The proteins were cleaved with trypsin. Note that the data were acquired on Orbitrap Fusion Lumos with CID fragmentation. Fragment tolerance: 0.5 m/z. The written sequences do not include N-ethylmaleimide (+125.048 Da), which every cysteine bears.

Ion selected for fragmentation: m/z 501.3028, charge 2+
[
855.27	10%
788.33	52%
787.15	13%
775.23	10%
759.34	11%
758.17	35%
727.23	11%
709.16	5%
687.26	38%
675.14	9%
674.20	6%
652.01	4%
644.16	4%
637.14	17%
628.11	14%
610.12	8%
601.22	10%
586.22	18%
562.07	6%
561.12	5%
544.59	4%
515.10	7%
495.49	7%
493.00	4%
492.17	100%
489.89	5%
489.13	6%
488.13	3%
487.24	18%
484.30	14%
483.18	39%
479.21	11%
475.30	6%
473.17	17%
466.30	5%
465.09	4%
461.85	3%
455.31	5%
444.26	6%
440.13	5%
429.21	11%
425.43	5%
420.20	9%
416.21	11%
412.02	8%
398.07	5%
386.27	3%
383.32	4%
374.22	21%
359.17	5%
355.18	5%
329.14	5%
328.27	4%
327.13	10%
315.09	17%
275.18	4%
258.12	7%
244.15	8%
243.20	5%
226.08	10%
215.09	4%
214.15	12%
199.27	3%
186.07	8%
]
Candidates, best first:
#1 GSVATVLVQK - almost certain
Modified residues: none
Share of listed intensity explained: 49%
Bonds covered: 8 of 9
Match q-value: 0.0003
Residues the ladder does not order: G1-S2
Matched peaks: 226.08 is b3-H2O, 244.15 is b3, 275.18 is y2, 315.09 is b4, 374.22 is y3, 398.07 is b5-H2O, 416.21 is b5, 429.21 is y8²⁺, 487.24 is y4, 488.13 is y4 13C, 492.17 is precursor-H2O²⁺, 515.10 is b6, 586.22 is y5, 610.12 is b7-H2O, 628.11 is b7, 687.26 is y6, 727.23 is b8, 758.17 is y7, 759.34 is y7 13C, 855.27 is b9